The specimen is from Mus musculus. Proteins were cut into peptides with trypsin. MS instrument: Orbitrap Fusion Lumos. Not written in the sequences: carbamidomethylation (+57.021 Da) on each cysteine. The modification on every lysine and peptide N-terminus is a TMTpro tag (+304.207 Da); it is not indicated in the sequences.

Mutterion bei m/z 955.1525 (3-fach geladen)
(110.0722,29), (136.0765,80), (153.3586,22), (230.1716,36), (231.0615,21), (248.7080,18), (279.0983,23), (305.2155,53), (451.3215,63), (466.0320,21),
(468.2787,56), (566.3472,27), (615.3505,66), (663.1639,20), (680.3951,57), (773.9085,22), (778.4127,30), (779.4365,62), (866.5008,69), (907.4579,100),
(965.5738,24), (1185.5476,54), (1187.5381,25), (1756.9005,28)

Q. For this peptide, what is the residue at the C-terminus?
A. K (lysine).

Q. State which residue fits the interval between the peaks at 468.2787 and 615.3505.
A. Peak-to-peak difference 147.0718; matches phenylalanine (F), residue mass 147.0684.

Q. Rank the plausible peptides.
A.
  YFYEYDADGQLQTVSVNDK | 0.99

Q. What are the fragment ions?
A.
907.4579 b4
136.0765 immonium Y
866.5008 y5
615.3505 b2
451.3215 y1
680.3951 y3
468.2787 b1
1185.5476 b6
305.2155 whole tag
778.4127 b3
566.3472 y2
965.5738 y6
279.0983 internal YD

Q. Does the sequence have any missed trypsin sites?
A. None present.

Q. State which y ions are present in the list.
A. y1, y2, y3, y5 and y6.

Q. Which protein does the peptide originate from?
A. Teneurin-1 (Tenm1, Q9WTS4), residues 2155 to 2173.

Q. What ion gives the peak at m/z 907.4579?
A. m/z 907.4579 is labelled b4, which refers to the first 4 residues (YFYE), charge 1+.